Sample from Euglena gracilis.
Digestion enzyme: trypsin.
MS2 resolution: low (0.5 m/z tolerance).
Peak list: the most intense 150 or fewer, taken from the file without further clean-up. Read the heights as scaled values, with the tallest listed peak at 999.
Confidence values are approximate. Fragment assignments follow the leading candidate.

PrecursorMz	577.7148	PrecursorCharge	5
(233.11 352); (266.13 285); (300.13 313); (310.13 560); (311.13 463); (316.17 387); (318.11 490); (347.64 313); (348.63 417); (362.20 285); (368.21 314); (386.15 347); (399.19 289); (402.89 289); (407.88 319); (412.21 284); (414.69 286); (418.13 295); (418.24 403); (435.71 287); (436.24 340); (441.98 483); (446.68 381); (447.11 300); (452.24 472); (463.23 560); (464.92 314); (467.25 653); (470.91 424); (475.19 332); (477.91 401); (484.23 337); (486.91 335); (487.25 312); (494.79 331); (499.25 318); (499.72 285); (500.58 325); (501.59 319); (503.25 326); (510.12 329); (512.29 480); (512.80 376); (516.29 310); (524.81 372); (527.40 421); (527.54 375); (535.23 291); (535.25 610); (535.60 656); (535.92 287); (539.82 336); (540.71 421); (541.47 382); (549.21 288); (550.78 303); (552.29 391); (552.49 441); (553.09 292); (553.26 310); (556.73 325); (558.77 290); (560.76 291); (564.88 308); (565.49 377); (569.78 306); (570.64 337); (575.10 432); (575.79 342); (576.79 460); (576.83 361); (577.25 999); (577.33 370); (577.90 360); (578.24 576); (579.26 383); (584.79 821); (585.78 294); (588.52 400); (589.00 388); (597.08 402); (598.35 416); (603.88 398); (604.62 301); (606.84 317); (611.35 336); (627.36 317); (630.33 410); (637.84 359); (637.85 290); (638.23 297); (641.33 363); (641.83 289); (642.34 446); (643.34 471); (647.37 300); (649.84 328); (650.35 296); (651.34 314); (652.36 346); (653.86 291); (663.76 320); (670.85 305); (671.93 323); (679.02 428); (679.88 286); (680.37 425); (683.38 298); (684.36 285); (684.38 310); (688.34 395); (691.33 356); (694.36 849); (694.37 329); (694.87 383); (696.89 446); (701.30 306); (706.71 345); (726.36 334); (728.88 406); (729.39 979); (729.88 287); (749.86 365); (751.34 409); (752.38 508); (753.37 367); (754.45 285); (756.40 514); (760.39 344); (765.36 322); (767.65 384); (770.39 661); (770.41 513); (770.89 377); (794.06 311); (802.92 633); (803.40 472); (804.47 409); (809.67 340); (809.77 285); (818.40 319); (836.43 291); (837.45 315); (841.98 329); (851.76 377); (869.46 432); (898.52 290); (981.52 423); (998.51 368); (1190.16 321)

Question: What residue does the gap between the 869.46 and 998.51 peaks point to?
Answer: The observed gap, 129.05, agrees with the residue mass of glutamate (E), 129.04.

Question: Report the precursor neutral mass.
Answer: Taking the proton mass 1.00728 off the m/z and then multiplying by 5 gives 2883.538 Da.

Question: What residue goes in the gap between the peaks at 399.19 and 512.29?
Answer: Delta = 113.10; match: leucine or isoleucine (L/I) (residue mass 113.08).

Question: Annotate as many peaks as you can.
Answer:
ion	m/z
y7	770.39
b4	512.29
y6	642.34
y8	869.46
b13^2+	728.88
y4	418.24
y9	998.51
y15^2+	794.06
b3	399.19
y9^2+	499.72

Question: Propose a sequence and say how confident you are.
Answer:
1. LREIKNGRLAM[+15.9949]SAM[+15.9949]LGLEVQSHITGK	99%

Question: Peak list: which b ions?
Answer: b3, b4 and b13.

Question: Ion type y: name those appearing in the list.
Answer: y4, y6, y7, y8, y9 and y15.